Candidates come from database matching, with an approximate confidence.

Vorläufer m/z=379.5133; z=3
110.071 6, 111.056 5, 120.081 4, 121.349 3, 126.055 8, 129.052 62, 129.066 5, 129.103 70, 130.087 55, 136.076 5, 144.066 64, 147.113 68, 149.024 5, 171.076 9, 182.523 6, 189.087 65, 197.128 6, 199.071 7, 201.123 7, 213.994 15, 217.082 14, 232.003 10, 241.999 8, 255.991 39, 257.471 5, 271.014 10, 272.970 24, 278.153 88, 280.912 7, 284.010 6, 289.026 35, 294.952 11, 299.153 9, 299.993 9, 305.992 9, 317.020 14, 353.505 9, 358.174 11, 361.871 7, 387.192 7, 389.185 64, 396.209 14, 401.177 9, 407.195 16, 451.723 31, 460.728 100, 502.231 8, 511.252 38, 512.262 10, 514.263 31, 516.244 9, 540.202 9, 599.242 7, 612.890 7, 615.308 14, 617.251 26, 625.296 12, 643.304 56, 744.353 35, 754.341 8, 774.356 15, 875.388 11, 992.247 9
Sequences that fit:
#1 DTERDIEMK (99%)
Mods: none
Chemical formula: C45H77N13O19S
Theoretical neutral mass: 1135.5179 Da
Explained intensity: 53%
Observed mass: 1135.518 Da
Explained peaks:
y7++ 460.728
y2 278.153
y1-H2O 129.103
y1 147.113
a2 189.087
y3-H2O 389.185
y1-NH3 130.087
y8++ 511.252
y7-H2O++ 451.723
ERDI internal 514.263
b5 617.251
y3 407.195
y6++ 396.209
b2 217.082
ERD internal 401.177
b4 502.231
b5-H2O 599.242
b2-H2O 199.071

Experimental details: The analysed material came from Homo sapiens. Cleavage enzyme: trypsin. Fragmentation was carried out by HCD.